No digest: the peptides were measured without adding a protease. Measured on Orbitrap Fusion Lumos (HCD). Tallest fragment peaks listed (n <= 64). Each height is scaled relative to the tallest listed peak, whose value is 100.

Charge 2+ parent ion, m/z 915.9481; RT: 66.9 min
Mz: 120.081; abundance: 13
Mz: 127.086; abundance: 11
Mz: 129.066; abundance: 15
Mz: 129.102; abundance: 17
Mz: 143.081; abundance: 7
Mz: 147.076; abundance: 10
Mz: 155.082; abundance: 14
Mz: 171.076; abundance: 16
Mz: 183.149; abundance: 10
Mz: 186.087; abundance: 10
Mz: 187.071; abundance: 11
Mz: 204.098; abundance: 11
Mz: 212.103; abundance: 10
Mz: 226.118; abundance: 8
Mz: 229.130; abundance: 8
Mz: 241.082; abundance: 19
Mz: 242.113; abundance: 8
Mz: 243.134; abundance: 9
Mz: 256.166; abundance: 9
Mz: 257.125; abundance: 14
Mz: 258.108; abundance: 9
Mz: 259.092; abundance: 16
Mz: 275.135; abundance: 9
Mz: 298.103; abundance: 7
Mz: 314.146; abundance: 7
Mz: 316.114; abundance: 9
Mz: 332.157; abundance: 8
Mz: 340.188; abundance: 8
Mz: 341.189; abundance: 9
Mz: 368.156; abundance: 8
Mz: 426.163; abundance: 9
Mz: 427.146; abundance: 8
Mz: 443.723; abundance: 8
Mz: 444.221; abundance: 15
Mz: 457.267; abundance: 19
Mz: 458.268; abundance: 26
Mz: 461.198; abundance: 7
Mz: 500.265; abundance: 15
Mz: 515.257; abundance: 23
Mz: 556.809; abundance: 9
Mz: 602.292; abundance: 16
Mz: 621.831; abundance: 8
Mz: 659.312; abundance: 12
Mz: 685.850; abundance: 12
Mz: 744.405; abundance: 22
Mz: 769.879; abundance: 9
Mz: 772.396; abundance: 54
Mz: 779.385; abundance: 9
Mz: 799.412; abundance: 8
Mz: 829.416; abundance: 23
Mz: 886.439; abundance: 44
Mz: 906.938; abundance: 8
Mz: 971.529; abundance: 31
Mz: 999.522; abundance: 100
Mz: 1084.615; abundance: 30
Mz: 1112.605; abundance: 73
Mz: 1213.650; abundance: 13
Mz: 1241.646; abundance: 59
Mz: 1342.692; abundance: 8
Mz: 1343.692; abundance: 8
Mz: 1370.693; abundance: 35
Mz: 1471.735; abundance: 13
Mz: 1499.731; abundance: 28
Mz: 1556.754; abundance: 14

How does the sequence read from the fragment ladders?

For precursor m/z 915.9481 and charge 2+: neutral mass 1829.882 Da.

The y series goes from the C-terminus, and its starting value is water plus a proton (19.018):
y? 147.076: +128.058 = a gap that could be Q, or A + G
y? 204.098: +57.022 = G
y? 275.135: +71.037 = A
y? 332.157: +57.022 = G
y? 461.198: +129.041 = E
End of the y ladder to MH+: 1369.69 = an unresolved gap

b-ion ladder, read starting at the N-terminus, from a single proton (1.007):
b? 444.221: +443.214 = an unresolved gap
b? 515.257: +71.036 = A
b? 602.292: +87.035 = S
b? 659.312: +57.020 = G
b? 772.396: +113.084 = L/I
b? 829.416: +57.020 = G
b? 886.439: +57.023 = G
b? 999.522: +113.083 = L/I
b? 1112.605: +113.083 = L/I
b? 1241.646: +129.041 = E
b? 1370.693: +129.047 = E
b? 1499.731: +129.038 = E
b? 1556.754: +57.023 = G

Reading, N- to C-terminus: [gap 443.214]ASGLGGLLEEEGAG[gap 128.058] (unresolved stretches are given as masses). L = Leu or Ile.

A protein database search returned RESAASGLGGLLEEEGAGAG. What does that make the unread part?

The gap of 443.214 is RESA, calculated 443.213.
The gap of 128.058 is AG, calculated 128.059.
Calculated mass 1829.876 Da; observed 1829.882 Da.

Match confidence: confident, 99%
Interpreted peaks:
147.076: y2
204.098: y3
275.135: y4
332.157: y5
461.198: y6
444.221: b4
515.257: b5
602.292: b6
659.312: b7
772.396: b8
829.416: b9
886.439: b10
443.723: b10^2
999.522: b11
500.265: b11^2
1112.605: b12
556.809: b12^2
1241.646: b13
1370.693: b14
685.850: b14^2
1499.731: b15
1556.754: b16
129.066: y2-H2O
186.087: y3-H2O
257.125: y4-H2O
769.879: b16-H2O^2
744.405: a8
971.529: a11
1084.615: a12
1213.650: a13
1342.692: a14
1471.735: a15
906.938: parent-H2O^2
143.081: internal-AA
187.071: internal-EG
241.082: internal-EE-H2O
243.134: internal-LE
258.108: internal-EGA
259.092: internal-EE
298.103: internal-EEG-H2O
316.114: internal-EEG
1343.692: a14 13C